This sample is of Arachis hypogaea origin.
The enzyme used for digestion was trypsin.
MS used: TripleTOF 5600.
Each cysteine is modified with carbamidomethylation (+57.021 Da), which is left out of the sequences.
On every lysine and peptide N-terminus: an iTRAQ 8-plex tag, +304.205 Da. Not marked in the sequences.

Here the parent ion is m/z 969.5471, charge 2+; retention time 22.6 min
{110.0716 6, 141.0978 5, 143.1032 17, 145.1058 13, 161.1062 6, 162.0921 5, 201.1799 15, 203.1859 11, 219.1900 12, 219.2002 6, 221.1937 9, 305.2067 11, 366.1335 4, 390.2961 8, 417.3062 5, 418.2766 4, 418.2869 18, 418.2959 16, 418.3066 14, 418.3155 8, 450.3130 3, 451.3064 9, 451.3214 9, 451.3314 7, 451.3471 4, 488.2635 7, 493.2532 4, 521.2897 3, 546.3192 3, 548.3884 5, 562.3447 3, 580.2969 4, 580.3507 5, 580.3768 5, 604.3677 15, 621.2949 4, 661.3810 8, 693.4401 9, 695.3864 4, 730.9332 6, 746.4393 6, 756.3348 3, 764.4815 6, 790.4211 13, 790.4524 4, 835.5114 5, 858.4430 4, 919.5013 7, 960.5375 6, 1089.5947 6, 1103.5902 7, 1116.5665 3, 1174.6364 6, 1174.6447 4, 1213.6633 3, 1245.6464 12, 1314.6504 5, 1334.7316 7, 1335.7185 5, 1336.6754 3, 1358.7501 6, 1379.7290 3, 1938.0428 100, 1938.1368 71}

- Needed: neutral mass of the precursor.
  1937.080 Da, the result of (m/z minus 1.00728) times 2.

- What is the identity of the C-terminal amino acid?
  The residue is lysine (K).

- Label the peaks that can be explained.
  a1 = 390.2961 | b1 = 418.2959 | y1 = 451.3214 | y2-H2O = 562.3447 | y2 = 580.3507 | b2 = 604.3677 | y3 = 693.4401 | y4 = 764.4815 | b4 = 790.4524 | y5 = 835.5114 | p-H2O^2 = 960.5375 | b7 = 1103.5902 | b8 = 1174.6364 | b9 = 1245.6464 | y10 = 1334.7316 | b10 = 1358.7501

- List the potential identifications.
  IWGEQGQAALEK
Posterior probability: 0.99
Alternatives: none close

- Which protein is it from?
  NEDD8-activating enzyme E1 regulatory subunit (Ahy_B03g067133, A0A445A5W6), residues 14 to 25 (other genes whose proteins hold it: 1).

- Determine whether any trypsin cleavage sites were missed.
  No site was missed.

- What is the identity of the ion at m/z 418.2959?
  The annotation at m/z 418.2959 is b1, which stands for the first residue (I), charge 1+.